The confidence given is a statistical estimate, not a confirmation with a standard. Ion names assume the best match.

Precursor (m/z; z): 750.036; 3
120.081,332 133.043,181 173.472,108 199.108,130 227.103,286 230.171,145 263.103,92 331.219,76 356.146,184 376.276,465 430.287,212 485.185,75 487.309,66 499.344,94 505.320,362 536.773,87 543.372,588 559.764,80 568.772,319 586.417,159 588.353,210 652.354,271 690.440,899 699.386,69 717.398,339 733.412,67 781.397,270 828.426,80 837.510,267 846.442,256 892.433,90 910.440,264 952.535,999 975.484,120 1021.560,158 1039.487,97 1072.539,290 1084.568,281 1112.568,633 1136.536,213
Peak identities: 376.28 y1; 505.32 y2; 652.35 y3; 781.40 y4; 910.44 y5; 1039.49 y6; 1136.54 y7; 568.77 y7^2; 331.22 b1; 430.29 b2; 543.37 b3; 690.44 b4; 837.51 b5; 952.54 b6; 1112.57 b7; 487.31 y2-18; 588.35 y3-64; 717.40 y4-64; 846.44 y5-64; 892.43 y5-18; 975.48 y6-64; 1072.54 y7-64; 536.77 y7-64^2; 559.76 y7-18^2; 1084.57 a7; 199.11 PE-28 internal; 227.10 PE internal; 263.10 FD internal; 356.15 PEE internal; 485.19 PEEE internal; 120.08 imm F; 133.04 imm C(cam); 230.17 tag ion
Peptide: (+229.16)-TVLFFDC(+57.02)PEEEM(+15.99)EK(+229.16)
Reliability: 99%
Modifications: a TMT 6/10/11-plex tag on the N-terminus, carbamidomethylation on C7, oxidation on M12 and a TMT 6/10/11-plex tag on K14 | Elemental formula: C94[13C]8H156N18[15N]2O32S2 | Share of listed intensity explained: 93% | Cleavages seen: 13 of 13 | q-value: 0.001 | Neutral mass: 2247.086 Da | Order not shown by the fragments: none

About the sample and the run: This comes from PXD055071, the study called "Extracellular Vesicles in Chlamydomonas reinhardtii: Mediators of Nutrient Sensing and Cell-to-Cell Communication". Sample from Chlamydomonas reinhardtii. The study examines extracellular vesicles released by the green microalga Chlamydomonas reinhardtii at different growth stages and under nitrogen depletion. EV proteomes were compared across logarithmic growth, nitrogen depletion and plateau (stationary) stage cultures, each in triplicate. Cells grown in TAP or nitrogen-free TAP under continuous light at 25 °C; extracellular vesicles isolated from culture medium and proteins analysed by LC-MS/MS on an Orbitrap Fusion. Experimental condition: material: extracellular vesicles from culture medium. The digest was prepared with trypsin. Measured on Orbitrap Fusion (HCD).